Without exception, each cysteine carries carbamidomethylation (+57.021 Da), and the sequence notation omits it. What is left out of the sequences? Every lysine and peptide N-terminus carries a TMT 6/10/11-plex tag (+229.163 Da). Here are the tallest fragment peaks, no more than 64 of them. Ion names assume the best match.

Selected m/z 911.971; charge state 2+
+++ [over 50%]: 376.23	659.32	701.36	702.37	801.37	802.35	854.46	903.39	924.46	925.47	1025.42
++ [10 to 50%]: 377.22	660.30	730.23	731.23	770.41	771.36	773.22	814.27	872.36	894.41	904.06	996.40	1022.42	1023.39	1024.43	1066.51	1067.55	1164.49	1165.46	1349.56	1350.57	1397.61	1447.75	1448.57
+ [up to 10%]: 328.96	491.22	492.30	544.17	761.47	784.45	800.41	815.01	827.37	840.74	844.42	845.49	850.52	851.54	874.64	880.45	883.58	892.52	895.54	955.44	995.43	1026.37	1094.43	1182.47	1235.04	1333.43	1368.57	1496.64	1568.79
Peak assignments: 376.23 -> y1 +K, 491.22 -> y2 +D, 701.36 -> y4 +PL, 925.47 -> y6 +GS(ph), 1022.42 -> y7 +P, 1164.49 -> y9 +AA, 544.17 -> b3 +VSQ, 659.32 -> b4 +D, 730.23 -> b5 +A, 801.37 -> b6 +A, 955.44 -> b8 +PG, 1447.75 -> b12, 770.41 -> y5-H3PO4, 827.37 -> y6-H3PO4, 924.46 -> y7-H3PO4, 995.43 -> y8-H3PO4, 1066.51 -> y9-H3PO4, 784.45 -> b6-NH3, 880.45 -> b7-H2O, 1024.43 -> b9-H3PO4, 1349.56 -> b12-H3PO4, 1094.43 -> a9, 903.39 -> p-H2O^2+, 377.22 -> y1 isotope
Putative peptide: VSQDAAPGS(ph)PLDK - 0.99
Explained intensity: 48%
Bond coverage: 9 of 12
Protein: Hydroxymethylglutaryl-CoA synthase, mitochondrial (HMGCS2, P54868)
Precursor neutral mass: 1821.927 Da
Residues whose order the peaks leave open: V1-Q3, P10-L11

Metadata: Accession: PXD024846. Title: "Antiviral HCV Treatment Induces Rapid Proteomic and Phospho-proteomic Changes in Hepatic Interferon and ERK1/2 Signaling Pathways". Organism of origin: Homo sapiens. The measurements were made on Orbitrap Fusion. Fragment masses are of low resolution, good to about 0.5 m/z.